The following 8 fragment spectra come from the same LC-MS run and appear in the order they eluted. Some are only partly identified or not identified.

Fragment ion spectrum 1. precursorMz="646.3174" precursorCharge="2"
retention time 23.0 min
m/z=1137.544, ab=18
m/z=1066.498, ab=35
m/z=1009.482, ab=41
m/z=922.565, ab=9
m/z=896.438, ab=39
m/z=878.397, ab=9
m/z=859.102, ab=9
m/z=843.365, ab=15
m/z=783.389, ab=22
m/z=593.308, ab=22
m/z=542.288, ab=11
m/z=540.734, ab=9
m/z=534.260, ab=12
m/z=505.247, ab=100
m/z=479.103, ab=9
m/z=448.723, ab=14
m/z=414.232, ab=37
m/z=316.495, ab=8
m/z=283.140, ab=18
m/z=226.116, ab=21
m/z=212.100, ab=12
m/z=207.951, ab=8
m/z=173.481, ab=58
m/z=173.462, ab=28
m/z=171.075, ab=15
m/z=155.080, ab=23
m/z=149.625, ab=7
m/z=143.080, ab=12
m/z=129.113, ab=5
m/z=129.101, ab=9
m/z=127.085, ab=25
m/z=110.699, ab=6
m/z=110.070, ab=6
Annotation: 505.247 (y11++), 1009.482 (y11+), 896.438 (y10+), 414.232 (y4+), 1066.498 (y12+), 127.085 (a2+), 155.080 (b2+), 783.389 (y9+), 226.116 (b3+), 1137.544 (y13+), 283.140 (b4+), 171.075 (GP[Oxidation] internal), 448.723 (y10++), 143.080 (GP[Oxidation]-CO internal), 542.288 (y6+), 878.397 (b11+), 129.101 (y1-H2O+)
Ranked matches:
  GPAGP[Oxidation]P[Oxidation]GPSGAP[Oxidation]GPK (likely)

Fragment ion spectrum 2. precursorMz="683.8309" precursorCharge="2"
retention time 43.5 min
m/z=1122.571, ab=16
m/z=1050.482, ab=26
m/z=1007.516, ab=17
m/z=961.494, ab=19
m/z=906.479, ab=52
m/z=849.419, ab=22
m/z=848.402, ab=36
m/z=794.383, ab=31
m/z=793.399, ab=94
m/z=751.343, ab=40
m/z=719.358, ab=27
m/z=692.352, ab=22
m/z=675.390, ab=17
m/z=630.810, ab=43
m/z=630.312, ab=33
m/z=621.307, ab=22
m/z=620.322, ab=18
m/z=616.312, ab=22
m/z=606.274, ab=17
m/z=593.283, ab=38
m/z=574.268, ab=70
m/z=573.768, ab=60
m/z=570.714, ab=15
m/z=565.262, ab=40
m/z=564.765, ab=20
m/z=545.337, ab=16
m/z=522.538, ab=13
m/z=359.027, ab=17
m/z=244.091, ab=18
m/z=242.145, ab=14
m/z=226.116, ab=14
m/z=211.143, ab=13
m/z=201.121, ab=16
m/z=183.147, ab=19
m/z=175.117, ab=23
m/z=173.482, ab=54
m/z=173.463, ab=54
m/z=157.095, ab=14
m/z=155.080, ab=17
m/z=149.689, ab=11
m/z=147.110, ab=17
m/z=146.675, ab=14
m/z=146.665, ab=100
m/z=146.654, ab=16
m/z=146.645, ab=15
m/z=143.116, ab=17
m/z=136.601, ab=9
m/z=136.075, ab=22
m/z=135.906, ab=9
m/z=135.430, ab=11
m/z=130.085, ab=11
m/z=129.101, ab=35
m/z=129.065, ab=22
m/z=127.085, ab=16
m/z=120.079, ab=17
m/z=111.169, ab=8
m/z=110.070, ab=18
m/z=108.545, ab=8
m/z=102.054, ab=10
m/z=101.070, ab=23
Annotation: 793.399 (y7+), 906.479 (y8+), 593.283 (y5+), 101.070 (a2+), 175.117 (y1+), 692.352 (y6+), 129.065 (b2+), 244.091 (b3+), 102.054 (Imm-E)
Ranked matches:
  GADDTLTVTETSR as its M+1 isotope (near certain)
Monoisotopic mass: 1364.6420 Da | Bonds covered: 7 of 12

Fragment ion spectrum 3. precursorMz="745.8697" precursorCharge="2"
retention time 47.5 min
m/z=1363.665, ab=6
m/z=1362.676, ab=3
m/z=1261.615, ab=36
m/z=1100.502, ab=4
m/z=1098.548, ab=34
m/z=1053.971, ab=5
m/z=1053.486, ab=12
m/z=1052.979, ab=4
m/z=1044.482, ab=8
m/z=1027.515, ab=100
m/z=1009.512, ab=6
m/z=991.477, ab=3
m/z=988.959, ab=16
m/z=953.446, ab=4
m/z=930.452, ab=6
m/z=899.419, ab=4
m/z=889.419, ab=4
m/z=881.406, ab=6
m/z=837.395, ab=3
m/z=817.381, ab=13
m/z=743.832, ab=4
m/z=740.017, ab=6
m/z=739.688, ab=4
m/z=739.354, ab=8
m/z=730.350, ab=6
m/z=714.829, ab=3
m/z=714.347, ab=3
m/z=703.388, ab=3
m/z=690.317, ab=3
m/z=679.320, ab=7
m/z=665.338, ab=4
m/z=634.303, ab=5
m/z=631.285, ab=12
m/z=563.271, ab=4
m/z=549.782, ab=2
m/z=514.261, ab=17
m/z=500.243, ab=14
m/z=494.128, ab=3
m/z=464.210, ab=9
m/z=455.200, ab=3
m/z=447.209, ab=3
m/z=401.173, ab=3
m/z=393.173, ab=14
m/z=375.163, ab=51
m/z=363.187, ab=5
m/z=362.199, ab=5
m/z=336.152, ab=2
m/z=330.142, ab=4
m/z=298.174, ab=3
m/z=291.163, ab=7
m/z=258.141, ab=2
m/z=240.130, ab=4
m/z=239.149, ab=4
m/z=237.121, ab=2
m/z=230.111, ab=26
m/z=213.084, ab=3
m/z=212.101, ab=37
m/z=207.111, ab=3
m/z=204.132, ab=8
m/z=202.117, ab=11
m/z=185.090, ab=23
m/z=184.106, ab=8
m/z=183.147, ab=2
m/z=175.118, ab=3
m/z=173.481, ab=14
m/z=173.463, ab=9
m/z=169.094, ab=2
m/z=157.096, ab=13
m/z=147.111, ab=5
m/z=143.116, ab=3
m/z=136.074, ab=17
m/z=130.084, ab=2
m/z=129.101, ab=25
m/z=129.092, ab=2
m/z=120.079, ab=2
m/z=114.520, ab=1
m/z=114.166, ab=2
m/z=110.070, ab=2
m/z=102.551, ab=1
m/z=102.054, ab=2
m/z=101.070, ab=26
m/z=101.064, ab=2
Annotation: 1027.515 (y9+), 375.163 (b3-H2O+), 212.101 (b2-H2O+), 1261.615 (y11+), 1098.548 (y10+), 101.070 (a1+), 230.111 (b2+), 129.101 (y1-H2O+), 136.074 (Imm-Y), 514.261 (y9++), 500.243 (y4+), 393.173 (b3+), 817.381 (y7+), 631.285 (y5+), 202.117 (a2+), 464.210 (b4+), 1009.512 (y9-H2O+), 730.350 (y6+), 147.111 (y1+), 363.187 (y3+), 665.338 (PLSVMH internal), 991.477 (b9+), 298.174 (PLS internal), 455.200 (SVMH internal), 549.782 (y10++), 130.084 (y1-NH3+), 336.152 (TYA internal), 110.070 (Imm-H), 258.141 (y2-H2O+), 102.054 (Imm-E), 169.094 (AP internal)
Ranked matches:
  [Carbamidomethyl]-ATYAPLSVMHSEK (likely)

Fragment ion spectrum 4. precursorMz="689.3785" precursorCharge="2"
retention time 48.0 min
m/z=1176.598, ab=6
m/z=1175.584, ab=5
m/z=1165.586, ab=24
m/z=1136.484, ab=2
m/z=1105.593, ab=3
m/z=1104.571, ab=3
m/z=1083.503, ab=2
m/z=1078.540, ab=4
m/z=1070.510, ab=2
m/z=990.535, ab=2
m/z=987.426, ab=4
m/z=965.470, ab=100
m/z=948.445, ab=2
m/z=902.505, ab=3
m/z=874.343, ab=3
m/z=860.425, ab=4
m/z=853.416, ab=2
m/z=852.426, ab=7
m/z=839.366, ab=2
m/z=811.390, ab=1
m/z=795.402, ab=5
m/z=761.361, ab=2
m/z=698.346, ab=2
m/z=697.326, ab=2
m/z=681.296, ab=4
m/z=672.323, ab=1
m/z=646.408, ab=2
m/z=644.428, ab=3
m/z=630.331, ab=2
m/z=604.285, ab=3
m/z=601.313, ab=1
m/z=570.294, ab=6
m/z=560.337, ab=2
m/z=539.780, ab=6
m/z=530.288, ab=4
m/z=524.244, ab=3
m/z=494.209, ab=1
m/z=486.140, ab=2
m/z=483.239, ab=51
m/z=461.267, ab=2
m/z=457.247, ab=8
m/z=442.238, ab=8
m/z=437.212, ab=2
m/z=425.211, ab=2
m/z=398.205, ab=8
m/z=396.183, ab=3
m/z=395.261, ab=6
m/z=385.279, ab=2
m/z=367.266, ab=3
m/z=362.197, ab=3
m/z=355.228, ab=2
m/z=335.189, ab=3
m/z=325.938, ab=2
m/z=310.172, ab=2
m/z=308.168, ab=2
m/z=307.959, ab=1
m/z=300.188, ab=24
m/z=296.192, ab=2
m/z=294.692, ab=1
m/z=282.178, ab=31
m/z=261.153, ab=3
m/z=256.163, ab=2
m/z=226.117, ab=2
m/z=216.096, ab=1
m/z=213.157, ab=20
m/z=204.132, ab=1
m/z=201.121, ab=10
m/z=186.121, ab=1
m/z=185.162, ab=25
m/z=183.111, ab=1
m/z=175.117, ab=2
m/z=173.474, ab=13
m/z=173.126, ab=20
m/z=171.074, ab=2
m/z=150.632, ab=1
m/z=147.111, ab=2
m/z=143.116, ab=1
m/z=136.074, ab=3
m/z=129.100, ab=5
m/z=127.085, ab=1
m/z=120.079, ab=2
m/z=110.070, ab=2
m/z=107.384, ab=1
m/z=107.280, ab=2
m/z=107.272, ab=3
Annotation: 965.470 (y10+), 483.239 (y10++), 282.178 (b3-H2O+), 185.162 (a2+), 1165.586 (y12+), 300.188 (b3+), 173.126 (IS-CO internal), 213.157 (b2+), 201.121 (IS internal), 442.238 (y4+), 398.205 (y8++), 852.426 (y9+), 570.294 (y6+), 539.780 (y11++), 395.261 (b4-H2O+), 795.402 (y8+), 524.244 (P[Oxidation]GPQGA internal), 396.183 (P[Oxidation]GPQ internal), 948.445 (y10-NH3+), 171.074 (P[Oxidation]G internal), 175.117 (y1+), 425.211 (y4-NH3+), 226.117 (PQ internal), 698.346 (y7+), 183.111 (IS-H2O internal)
Ranked matches:
  VISLP[Oxidation]GPQGAP[Oxidation]GPR (likely)

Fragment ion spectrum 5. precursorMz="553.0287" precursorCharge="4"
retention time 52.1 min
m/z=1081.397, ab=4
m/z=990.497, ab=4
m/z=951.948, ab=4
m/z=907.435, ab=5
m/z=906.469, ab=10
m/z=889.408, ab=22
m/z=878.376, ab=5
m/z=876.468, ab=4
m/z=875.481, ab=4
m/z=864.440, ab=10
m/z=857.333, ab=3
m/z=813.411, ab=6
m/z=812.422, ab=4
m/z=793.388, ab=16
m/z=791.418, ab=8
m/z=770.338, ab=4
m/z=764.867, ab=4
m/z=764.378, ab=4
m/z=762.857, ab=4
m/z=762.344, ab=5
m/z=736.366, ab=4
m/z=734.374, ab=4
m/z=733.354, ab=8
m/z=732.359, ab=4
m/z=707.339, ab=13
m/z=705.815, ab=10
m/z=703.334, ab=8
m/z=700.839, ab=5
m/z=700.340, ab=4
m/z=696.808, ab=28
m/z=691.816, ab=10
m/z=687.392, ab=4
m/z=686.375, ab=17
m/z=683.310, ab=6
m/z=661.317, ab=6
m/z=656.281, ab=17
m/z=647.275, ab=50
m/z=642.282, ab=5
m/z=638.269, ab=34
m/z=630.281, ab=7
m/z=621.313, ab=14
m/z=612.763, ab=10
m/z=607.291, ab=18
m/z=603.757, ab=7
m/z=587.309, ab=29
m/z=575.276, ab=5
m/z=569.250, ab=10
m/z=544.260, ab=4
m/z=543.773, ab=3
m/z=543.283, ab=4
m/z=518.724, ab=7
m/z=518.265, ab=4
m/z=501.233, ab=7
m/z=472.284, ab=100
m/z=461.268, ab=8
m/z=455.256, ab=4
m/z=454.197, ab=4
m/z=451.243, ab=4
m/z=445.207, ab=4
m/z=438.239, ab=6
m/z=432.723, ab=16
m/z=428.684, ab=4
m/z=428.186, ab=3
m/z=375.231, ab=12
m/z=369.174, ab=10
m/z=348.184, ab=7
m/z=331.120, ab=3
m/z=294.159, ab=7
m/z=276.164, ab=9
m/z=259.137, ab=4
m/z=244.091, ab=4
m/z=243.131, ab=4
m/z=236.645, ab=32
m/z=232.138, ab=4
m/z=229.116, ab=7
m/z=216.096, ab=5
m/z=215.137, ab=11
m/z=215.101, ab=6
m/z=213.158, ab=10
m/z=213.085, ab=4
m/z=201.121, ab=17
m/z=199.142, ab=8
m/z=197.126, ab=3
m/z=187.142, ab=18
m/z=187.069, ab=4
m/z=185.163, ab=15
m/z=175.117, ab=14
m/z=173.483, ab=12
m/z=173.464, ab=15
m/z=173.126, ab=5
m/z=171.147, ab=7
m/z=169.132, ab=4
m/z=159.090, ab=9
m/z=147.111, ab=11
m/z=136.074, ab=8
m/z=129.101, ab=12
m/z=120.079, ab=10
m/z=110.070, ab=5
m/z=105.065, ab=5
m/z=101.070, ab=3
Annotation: 472.284 (y4+), 647.275 (b12-H2O++), 236.645 (y4++), 587.309 (y5+), 696.808 (b13-H2O++), 656.281 (b12++), 686.375 (y6+), 201.121 (VT internal), 185.163 (a2+), 175.117 (y1+), 375.231 (y3+), 213.158 (b2+), 612.763 (b11++), 705.815 (b13++), 569.250 (b10++), 276.164 (y2+), 518.724 (b9++), 603.757 (b11-H2O++), 294.159 (y5++), 215.101 (VN[Deamidated] internal), 173.126 (VT-CO internal), 110.070 (Imm-H), 169.132 (PV-CO internal), 770.338 (b7+), 259.137 (y2-NH3+), 455.256 (y4-NH3+), 213.085 (DP internal), 197.126 (PV internal)
Ranked matches:
  LVN[Deamidated]SHSMHETSSVLVDPVTR (very likely)
Monoisotopic mass: 2208.0845 Da | Precursor mass error: +0.5 ppm | Bonds covered: 13 of 19

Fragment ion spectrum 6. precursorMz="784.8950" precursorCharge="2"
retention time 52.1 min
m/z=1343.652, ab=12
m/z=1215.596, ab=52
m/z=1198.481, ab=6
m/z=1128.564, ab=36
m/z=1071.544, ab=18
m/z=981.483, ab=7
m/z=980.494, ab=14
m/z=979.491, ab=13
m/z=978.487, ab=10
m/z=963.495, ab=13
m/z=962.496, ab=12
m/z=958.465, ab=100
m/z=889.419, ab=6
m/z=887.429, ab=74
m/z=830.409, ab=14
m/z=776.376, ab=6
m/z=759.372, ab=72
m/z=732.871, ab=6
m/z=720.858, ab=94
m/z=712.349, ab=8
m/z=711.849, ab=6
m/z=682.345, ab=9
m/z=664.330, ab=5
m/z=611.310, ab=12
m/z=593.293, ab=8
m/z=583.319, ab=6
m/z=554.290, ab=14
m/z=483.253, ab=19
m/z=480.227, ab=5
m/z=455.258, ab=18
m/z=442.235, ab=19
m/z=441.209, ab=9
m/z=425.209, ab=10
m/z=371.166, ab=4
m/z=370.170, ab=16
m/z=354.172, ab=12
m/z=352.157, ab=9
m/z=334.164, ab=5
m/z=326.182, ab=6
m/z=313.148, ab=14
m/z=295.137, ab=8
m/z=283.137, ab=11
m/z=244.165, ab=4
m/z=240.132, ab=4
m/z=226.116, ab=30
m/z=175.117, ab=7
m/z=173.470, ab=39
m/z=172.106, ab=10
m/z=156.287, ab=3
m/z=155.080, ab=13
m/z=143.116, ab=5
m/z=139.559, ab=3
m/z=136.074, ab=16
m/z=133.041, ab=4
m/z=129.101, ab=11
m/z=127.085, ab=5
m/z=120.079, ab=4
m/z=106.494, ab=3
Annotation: 958.465 (y10+), 720.858 (y16++), 887.429 (y9+), 759.372 (y7+), 1215.596 (y13+), 1128.564 (y12+), 226.116 (b3+), 442.235 (y4+), 483.253 (PGASGI internal), 1071.544 (y11+), 370.170 (PGASG internal), 830.409 (y8+), 313.148 (PGAS internal), 155.080 (PG internal), 354.172 (b5+), 611.310 (b8+), 1343.652 (y15+), 283.137 (b4+), 425.209 (y4-NH3+), 682.345 (b9+), 441.209 (b6+), 712.349 (y16-NH3++), 593.293 (b8-H2O+), 175.117 (y1+), 711.849 (y16-H2O++), 583.319 (a8+), 776.376 (p-NH3++), 127.085 (PG-CO internal), 664.330 (b9-H2O+), 120.079 (Imm-F)
Ranked matches:
  GAPGASGIAGAP[Oxidation]GFP[Oxidation]GPR (likely)

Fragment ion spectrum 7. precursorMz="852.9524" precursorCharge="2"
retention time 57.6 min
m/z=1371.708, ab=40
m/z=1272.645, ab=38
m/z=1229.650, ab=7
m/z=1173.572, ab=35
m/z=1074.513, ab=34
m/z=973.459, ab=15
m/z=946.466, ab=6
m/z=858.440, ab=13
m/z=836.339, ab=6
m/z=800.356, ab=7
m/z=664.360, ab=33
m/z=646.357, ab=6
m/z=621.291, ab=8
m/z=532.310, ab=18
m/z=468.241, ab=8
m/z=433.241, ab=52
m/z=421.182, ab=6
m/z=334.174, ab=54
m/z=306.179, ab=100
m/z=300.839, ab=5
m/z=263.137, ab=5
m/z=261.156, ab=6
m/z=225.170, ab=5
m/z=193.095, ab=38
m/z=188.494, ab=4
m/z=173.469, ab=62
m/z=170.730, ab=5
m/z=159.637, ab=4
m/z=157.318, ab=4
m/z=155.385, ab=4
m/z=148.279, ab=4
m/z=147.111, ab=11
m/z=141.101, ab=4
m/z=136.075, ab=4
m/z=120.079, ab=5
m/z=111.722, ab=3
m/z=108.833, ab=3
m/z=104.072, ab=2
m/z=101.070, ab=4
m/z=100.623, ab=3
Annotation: 306.179 (a2+), 334.174 (b2+), 433.241 (b3+), 1371.708 (y13+), 193.095 (a1+), 1272.645 (y12+), 1173.572 (y11+), 1074.513 (y10+), 664.360 (y6+), 532.310 (b4+), 973.459 (y9+), 858.440 (y8+), 147.111 (y1+), 468.241 (y4+), 646.357 (y6-H2O+), 136.075 (Imm-Y)
Ranked matches:
  [Carbamidomethyl]-YIVVVTDGHPVTGYK (likely)

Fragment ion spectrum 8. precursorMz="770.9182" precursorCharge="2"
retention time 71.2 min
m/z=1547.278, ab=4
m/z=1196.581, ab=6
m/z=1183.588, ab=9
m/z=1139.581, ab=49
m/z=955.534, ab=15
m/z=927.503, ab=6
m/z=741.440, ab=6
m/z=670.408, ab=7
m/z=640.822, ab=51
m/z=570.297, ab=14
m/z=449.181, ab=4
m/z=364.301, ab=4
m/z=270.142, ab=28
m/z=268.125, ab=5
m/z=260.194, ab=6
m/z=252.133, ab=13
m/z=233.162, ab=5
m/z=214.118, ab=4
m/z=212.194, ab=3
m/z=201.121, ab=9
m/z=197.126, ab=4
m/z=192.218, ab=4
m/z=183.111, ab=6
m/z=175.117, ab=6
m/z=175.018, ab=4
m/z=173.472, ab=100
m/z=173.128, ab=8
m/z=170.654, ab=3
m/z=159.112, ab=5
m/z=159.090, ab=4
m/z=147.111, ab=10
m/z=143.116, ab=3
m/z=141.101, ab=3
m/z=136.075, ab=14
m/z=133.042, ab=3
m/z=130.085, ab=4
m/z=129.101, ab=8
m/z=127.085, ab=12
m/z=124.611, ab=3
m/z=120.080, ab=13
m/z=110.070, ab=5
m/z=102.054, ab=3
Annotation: 1139.581 (y11+), 270.142 (b3-H2O+), 570.297 (y11++), 147.111 (y1+), 201.121 (b2+), 129.101 (y1-H2O+), 173.128 (a2+), 670.408 (y6+), 927.503 (y9+), 260.194 (y2+), 183.111 (b2-H2O+), 741.440 (y7+), 130.085 (y1-NH3+), 102.054 (Imm-E)
Ranked matches:
  LSSLPDGEAPEALLK as its M+1 isotope (near certain)
Monoisotopic mass: 1538.8192 Da | Bonds covered: 7 of 14

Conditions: The sample originates from Labeo rohita. Sample details: material: intestine tissue; treatment: vehicle (PBS injection); time: 48 hours post infection. Proteins were subjected to digestion with trypsin. Fragmentation: HCD; instrument: Orbitrap Fusion.